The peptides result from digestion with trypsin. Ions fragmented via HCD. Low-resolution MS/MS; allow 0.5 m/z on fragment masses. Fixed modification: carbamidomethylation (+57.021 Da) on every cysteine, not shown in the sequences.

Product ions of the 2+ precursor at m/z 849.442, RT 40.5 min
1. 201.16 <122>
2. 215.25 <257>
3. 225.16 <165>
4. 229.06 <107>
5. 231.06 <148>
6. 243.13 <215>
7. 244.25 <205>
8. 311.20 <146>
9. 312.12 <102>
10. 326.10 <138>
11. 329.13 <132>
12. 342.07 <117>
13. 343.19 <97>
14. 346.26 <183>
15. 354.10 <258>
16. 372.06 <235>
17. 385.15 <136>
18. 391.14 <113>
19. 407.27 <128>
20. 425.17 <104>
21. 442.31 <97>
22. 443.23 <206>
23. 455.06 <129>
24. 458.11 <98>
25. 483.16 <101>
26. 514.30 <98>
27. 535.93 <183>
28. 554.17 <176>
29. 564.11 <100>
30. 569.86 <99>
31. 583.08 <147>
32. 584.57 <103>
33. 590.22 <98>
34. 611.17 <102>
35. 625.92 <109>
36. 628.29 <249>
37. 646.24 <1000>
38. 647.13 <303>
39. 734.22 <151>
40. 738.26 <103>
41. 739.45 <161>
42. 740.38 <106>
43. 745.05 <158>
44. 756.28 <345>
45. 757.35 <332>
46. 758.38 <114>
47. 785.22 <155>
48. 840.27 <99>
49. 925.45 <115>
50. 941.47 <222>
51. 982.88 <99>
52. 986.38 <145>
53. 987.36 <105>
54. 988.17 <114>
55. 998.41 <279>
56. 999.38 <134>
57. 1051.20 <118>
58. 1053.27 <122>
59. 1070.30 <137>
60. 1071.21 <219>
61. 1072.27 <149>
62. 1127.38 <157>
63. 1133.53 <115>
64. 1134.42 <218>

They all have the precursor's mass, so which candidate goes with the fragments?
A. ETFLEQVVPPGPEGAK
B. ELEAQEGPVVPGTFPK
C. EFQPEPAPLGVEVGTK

Pick B, ELEAQEGPVVPGTFPK. Matching the b and y ions to the spectrum gives 3 for A, 14 for B and 2 for C.

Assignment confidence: 99%
Annotation: b2-H2O 225.16, b2 243.13, b3-H2O 354.10, b3 372.06, y3 391.14, b4-H2O 425.17, b4 443.23, b5-NH3 554.17, y6-H2O or y12++ 628.29, y6 646.24, y6 isotope 647.13, p-H2O++ 840.27, y9 941.47, y10 998.41, y10 isotope 999.38, y11 1127.38